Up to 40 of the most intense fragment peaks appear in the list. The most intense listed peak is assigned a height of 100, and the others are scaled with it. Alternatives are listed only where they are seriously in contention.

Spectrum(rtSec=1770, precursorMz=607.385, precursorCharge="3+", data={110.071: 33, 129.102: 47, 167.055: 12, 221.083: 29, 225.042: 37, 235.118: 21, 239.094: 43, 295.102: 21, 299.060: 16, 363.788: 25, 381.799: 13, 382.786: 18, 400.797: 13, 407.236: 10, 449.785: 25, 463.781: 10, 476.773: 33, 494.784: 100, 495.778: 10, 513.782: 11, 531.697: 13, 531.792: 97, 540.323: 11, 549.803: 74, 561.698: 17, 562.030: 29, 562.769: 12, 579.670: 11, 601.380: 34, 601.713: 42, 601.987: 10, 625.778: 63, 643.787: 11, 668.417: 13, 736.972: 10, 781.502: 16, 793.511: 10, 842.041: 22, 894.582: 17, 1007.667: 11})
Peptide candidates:
* HPLHSKIIIIKKGHAK, 0.99
PTMs: none | Theoretical neutral mass: 1819.1308 Da | Cleavages seen: 8 of 15 | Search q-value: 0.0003 | Source protein: Insulin-like growth factor-binding protein 3 (IGFBP3, P17936) | Protein positions: 166-181 | Neutral mass: 1819.133 Da
Interpreted peaks:
immonium H: 110.071
y1-H2O: 129.102
b2: 235.118
b7++: 407.236
b8++: 463.781
y5: 540.323
y15+++: 561.698
y15+++ iso1: 562.030
precursor-H2O+++: 601.380
precursor-H2O+++ iso1: 601.713
y6: 668.417
y13++: 736.972
y7: 781.502
y14++: 793.511
y15++: 842.041
y8: 894.582
y9: 1007.667

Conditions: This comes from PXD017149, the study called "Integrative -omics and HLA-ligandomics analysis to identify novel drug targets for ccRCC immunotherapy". The sample is from Homo sapiens. HLA class I (W6/32) and class II (Tü39, L243) peptide complexes immunoaffinity purified from tissue; peptides analysed by reversed-phase nanoLC-MS/MS on LTQ Orbitrap, five technical replicates per sample; Proteome Discoverer search, unspecific cleavage, 5% FDR. Recorded for this sample: material: tumor tissue; clinical group: clear cell renal cell carcinoma; extract: HLA class II peptides (Tü39 and L243 immunoprecipitation). The peptides went into the measurement without being digested by a protease. Fragmentation was carried out by HCD, with LTQ Orbitrap as the instrument.